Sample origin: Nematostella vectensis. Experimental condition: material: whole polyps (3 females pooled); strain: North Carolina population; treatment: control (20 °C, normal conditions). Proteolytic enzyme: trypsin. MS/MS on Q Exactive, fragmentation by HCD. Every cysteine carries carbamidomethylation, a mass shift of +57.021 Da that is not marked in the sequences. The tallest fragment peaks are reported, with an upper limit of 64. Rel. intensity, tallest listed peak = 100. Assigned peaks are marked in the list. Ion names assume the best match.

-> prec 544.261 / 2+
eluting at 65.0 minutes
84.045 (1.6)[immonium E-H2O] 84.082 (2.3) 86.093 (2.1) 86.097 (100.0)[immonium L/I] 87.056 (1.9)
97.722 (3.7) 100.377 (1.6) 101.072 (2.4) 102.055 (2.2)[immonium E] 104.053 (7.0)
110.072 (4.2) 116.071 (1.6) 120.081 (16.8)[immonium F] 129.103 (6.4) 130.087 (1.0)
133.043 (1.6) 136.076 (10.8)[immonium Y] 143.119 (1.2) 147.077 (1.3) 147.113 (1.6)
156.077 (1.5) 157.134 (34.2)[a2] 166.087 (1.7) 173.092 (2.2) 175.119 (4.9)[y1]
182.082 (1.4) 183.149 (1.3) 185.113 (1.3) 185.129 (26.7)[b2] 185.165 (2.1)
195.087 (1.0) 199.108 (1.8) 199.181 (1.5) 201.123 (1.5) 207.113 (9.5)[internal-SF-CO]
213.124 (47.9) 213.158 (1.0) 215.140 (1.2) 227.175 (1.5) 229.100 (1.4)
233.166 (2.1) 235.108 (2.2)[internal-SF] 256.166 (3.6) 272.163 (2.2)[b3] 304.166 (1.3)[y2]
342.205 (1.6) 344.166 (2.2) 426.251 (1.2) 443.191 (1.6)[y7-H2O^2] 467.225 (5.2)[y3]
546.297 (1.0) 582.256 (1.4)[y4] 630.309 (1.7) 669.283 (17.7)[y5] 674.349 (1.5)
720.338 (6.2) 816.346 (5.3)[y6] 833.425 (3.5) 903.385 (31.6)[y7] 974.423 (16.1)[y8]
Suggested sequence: IASFSDYER (0.99)
Elemental formula: C48H70N12O17
Calculated monoisotopic mass: 1086.4982 Da
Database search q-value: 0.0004
Precursor neutral mass: 1086.507 Da
Order not shown by the fragments: none